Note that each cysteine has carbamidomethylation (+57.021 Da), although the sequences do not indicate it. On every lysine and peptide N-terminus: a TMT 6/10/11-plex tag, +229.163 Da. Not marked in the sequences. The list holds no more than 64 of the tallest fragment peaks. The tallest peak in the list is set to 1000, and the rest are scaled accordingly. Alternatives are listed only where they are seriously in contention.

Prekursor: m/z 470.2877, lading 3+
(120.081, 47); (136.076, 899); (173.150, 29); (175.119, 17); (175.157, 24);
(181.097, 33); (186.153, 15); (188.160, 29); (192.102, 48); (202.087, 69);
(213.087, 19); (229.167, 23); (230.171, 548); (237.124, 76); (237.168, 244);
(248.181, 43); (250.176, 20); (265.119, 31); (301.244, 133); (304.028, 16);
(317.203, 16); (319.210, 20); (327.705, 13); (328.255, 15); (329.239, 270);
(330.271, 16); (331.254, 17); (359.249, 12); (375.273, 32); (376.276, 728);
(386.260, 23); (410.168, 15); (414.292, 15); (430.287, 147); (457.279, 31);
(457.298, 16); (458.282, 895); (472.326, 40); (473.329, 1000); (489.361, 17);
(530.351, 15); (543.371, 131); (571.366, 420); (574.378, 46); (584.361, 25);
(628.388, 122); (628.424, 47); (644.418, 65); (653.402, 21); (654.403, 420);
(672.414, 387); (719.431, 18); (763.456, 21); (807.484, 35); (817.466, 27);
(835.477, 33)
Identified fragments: {"y1+ +K": 376.276, "y2+ +P": 473.329, "y2++": 237.168, "y3+ +T": 574.378, "b1+ +V": 329.239, "b2+ +E": 458.282, "b3+ +I": 571.366, "b4+ +T": 672.414, "b5+ +Y": 835.477, "y1-NH3+": 359.249, "y4-H2O+": 719.431, "b4-H2O+": 654.403, "b5-H2O+": 817.466, "a1+": 301.244, "a2+": 430.287, "a3+": 543.371, "a4+": 644.418, "a5+": 807.484, "int TY-CO": 237.124, "int TY": 265.119, "Imm-Y": 136.076, "whole tag": 230.171}
Potential peptides:
1. VEITYTPK [99%]
Modifications: only the fixed ones
Chemical formula: C60[13C]8H111N11[15N]2O18
Theoretical neutral mass: 1407.8379 Da
Mass error: +2.4 ppm
Protein: Isocitrate dehydrogenase [NADP] cytoplasmic (Idh1, O88844)
Taxon: Mus musculus
Order taken from the database: none

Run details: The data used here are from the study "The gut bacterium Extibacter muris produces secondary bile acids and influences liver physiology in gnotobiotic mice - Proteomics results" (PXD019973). The origin of the sample is Mus musculus. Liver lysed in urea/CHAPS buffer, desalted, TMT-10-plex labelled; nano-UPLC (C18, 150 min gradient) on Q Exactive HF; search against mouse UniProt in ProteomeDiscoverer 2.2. Experimental condition: material: liver. The proteins underwent trypsin digestion. What were the spectra measured on? Q Exactive HF.